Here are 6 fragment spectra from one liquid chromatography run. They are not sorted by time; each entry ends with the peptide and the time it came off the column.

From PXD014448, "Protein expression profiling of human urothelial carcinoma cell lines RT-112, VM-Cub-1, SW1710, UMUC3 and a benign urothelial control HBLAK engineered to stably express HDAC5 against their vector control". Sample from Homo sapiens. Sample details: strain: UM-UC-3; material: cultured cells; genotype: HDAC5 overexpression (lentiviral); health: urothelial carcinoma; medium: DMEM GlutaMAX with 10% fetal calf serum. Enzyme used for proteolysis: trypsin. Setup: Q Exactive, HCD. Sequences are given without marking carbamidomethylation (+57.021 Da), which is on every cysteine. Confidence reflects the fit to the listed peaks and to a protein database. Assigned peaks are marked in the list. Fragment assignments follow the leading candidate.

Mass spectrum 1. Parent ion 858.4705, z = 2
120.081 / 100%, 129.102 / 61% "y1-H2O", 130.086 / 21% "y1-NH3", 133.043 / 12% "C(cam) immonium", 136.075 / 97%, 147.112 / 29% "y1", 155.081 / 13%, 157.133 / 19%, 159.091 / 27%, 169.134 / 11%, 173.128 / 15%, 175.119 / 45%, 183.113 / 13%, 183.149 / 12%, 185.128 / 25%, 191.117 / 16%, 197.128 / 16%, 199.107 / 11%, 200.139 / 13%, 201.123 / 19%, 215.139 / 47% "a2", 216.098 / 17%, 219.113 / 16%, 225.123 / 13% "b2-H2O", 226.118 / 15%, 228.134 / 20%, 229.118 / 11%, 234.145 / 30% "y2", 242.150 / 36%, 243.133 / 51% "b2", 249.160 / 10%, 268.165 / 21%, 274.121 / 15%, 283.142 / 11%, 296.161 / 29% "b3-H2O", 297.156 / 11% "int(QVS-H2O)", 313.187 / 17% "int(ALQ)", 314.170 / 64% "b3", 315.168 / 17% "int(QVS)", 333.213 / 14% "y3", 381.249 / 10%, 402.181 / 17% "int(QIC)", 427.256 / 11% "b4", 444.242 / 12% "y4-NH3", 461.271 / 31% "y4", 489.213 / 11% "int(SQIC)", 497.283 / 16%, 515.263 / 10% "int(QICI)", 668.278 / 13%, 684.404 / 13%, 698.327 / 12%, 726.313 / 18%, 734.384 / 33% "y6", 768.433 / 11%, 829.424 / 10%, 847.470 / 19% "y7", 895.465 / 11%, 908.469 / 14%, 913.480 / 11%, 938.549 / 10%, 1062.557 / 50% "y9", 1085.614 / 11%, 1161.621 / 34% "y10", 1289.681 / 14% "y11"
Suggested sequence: ELALQVSQICIQVSK
Probability correct: 99%
tR = 87.7 min

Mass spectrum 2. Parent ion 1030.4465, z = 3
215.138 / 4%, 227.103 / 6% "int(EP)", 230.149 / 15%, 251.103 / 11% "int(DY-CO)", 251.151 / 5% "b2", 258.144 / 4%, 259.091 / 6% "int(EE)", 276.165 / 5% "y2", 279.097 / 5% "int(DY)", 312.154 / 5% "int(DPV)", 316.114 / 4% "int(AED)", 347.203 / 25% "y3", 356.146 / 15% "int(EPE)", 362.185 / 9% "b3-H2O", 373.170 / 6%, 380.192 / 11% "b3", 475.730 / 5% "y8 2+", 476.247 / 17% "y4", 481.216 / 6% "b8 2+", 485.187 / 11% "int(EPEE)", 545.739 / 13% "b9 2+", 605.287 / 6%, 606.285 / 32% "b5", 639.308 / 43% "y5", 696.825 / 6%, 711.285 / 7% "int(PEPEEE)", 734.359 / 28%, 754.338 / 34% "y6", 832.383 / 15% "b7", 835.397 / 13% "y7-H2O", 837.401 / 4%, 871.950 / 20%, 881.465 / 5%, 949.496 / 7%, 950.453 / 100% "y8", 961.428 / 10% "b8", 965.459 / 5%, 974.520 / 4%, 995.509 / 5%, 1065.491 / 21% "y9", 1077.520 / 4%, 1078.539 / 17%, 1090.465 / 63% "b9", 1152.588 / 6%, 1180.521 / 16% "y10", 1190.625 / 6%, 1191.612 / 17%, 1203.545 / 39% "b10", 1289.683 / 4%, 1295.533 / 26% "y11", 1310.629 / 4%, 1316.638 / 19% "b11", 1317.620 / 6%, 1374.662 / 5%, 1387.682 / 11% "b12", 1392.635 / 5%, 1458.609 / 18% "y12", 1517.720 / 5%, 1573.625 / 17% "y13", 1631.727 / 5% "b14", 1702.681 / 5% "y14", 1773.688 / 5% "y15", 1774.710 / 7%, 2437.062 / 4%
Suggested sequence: HLEPEPEEEIIAEDYDDDPVDYEATR
Probability correct: 99%
tR = 82.3 min

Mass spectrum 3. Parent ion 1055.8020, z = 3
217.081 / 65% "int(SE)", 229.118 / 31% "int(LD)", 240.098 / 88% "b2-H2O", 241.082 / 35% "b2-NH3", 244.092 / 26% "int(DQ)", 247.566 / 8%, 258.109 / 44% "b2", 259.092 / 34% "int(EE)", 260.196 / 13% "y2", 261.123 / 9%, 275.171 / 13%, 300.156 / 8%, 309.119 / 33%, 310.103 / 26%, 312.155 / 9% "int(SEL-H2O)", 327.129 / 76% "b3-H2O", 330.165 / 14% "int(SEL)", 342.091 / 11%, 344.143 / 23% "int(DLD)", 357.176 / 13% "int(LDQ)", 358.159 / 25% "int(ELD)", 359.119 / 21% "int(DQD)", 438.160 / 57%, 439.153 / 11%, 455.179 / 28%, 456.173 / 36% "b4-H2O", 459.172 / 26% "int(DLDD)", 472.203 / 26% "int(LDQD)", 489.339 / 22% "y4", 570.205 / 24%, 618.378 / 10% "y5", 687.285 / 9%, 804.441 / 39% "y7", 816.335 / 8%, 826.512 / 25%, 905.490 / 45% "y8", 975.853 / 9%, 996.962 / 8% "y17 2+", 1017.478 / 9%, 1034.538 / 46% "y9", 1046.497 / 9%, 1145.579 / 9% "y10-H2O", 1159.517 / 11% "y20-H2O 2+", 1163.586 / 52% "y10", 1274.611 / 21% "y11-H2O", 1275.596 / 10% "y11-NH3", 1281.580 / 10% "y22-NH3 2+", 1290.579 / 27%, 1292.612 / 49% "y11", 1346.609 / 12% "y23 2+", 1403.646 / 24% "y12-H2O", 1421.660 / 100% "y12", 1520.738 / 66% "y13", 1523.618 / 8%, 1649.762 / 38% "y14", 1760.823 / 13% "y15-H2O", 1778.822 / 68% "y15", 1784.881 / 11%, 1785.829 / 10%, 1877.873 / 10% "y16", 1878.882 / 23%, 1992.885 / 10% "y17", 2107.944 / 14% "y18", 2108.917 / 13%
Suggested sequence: EQSELDQDLDDVEEVEEEETGEETKLK
Probability correct: 99%
tR = 89.4 min

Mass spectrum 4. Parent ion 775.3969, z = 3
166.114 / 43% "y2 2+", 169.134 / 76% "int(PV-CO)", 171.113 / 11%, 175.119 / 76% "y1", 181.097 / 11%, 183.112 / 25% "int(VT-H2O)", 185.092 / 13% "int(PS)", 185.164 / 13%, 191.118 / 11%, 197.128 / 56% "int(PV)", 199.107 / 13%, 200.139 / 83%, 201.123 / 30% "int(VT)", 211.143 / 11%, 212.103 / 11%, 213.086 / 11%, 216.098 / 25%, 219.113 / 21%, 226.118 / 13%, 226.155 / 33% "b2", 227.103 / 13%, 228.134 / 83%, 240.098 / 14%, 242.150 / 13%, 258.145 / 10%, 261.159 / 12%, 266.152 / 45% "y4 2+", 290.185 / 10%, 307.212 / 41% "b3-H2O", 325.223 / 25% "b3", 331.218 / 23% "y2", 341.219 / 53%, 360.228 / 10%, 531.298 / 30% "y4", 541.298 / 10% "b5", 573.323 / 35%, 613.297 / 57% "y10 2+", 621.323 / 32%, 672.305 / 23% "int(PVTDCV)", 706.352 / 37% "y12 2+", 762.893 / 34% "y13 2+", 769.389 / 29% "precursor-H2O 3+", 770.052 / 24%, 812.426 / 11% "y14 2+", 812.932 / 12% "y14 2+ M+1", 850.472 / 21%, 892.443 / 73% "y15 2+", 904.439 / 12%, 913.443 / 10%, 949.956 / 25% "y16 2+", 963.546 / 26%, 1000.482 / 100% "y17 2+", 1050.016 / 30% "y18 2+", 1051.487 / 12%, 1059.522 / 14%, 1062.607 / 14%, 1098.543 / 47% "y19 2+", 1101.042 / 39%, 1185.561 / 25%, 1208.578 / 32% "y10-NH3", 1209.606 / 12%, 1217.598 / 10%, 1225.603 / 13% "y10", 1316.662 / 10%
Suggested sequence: KPVTDCVISVPSFFTDAERR
Probability correct: 99%
tR = 72.0 min

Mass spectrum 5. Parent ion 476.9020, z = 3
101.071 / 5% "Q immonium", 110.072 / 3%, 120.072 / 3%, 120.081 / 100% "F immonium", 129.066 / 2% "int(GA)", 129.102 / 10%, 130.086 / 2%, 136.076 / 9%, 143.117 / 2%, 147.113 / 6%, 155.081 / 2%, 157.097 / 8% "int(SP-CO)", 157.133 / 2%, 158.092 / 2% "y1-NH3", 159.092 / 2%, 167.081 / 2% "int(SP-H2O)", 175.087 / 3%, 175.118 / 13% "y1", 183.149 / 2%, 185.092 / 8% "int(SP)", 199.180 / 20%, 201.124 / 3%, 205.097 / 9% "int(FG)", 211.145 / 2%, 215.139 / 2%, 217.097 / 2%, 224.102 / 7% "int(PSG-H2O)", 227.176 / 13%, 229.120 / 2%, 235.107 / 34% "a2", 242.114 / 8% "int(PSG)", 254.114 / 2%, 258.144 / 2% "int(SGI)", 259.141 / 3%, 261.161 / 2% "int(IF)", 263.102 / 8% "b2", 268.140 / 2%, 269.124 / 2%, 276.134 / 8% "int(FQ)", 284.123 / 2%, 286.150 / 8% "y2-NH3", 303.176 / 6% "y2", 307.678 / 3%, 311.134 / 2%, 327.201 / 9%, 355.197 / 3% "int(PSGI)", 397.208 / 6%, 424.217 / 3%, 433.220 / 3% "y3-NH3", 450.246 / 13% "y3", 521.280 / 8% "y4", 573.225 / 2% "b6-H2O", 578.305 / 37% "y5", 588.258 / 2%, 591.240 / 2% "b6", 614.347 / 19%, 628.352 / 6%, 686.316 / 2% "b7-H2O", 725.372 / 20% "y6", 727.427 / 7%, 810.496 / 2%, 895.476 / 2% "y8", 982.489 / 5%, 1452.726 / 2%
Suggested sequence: DFSPSGIFGAFQR
Probability correct: 99%
tR = 103.5 min

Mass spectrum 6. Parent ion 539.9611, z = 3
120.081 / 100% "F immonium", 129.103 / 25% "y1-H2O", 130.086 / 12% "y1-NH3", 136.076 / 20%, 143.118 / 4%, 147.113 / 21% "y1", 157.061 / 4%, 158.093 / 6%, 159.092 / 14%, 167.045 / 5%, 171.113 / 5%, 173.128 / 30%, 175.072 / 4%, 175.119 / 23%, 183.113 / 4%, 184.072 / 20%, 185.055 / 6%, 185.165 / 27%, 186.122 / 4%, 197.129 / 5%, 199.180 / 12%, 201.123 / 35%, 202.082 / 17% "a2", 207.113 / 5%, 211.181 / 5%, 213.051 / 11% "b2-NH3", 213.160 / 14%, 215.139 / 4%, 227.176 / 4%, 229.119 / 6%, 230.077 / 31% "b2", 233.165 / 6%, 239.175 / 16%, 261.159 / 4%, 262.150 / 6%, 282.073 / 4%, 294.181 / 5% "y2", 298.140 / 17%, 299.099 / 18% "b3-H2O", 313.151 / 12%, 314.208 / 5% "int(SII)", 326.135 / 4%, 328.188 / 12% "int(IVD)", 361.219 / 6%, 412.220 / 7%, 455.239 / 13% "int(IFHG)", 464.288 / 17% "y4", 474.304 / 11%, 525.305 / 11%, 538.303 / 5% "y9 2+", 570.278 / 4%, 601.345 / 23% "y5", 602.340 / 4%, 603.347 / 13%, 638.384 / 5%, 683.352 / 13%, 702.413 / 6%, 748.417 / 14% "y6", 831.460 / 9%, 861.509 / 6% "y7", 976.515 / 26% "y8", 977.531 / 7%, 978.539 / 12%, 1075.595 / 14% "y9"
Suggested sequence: NDSIIVDIFHGLFK
Probability correct: 99%
tR = 118.7 min